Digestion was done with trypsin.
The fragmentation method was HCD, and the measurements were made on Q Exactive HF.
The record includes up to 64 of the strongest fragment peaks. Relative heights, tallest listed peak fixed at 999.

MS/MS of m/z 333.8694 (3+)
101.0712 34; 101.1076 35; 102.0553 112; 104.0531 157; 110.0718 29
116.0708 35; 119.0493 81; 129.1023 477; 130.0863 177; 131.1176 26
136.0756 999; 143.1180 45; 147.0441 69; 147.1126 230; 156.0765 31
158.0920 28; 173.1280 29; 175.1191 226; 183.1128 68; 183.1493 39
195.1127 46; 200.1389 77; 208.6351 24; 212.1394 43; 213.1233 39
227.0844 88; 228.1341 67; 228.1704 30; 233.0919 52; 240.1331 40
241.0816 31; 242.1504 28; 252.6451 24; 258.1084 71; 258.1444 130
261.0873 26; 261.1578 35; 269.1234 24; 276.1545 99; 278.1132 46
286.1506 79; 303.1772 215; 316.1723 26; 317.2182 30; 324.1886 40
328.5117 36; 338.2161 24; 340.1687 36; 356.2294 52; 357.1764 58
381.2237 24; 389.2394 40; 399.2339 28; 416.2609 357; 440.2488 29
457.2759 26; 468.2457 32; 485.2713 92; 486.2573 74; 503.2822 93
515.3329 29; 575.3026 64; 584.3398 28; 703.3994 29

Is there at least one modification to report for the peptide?
No.

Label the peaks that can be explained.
{"y1": 175.1191, "y2": 303.1772, "y3": 416.2609, "y3++": 208.6351, "y4": 515.3329, "b2": 228.1704, "b3": 356.2294, "b4": 485.2713, "b5": 584.3398, "y1-NH3": 158.0920, "y2-NH3": 286.1506, "y3-NH3": 399.2339, "b3-H2O": 338.2161, "b4-NH3": 468.2457, "a1": 101.1076, "a4": 457.2759, "VQE internal": 357.1764, "Imm-Q": 101.0712, "Imm-E": 102.0553}

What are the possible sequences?
KVQEVLQR, probability 0.99

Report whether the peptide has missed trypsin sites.
1, after K1.

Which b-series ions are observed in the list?
b2, b3, b4 and b5.